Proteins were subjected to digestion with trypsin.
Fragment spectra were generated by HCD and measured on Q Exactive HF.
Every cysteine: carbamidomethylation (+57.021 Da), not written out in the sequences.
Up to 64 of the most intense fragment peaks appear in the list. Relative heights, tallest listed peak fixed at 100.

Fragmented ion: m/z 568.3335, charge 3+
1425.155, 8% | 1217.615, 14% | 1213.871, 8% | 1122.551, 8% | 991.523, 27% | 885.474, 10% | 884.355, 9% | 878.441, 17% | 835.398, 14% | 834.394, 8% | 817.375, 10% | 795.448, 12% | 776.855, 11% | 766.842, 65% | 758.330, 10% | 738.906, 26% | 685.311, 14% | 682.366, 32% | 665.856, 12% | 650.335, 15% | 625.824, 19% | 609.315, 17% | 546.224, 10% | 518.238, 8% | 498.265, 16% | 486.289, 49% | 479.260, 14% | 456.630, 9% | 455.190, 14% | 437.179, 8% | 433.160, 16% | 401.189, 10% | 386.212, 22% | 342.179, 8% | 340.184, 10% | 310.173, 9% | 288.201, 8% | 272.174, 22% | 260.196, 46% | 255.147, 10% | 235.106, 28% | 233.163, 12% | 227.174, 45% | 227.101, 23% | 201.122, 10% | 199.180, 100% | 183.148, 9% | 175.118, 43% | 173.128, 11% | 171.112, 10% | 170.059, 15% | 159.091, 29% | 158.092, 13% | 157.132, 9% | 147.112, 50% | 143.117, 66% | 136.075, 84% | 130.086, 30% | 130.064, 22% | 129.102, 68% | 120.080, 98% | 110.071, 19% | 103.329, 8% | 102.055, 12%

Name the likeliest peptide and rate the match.
1. LLILDHIQRDPELK - 0.99

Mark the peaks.
102.055 (imm(E)) | 110.071 (imm(H)) | 129.102 (y1-18) | 130.086 (y1-17) | 147.112 (y1) | 199.180 (a2) | 227.174 (b2) | 260.196 (y2) | 340.184 (internal PEL) | 479.260 (internal ILDH) | 486.289 (y4) | 625.824 (y10(2+)) | 682.366 (y11(2+)) | 738.906 (y12(2+)) | 795.448 (y13(2+)) | 885.474 (y7)

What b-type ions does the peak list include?
b2.

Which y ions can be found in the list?
y1, y2, y4, y7, y10, y11, y12 and y13.

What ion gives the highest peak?
m/z 199.180 = a2; the first 2 residues (LL), charge 1+, minus CO.

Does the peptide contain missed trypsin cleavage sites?
The missed-cleavage count is 1, with no cut after R9.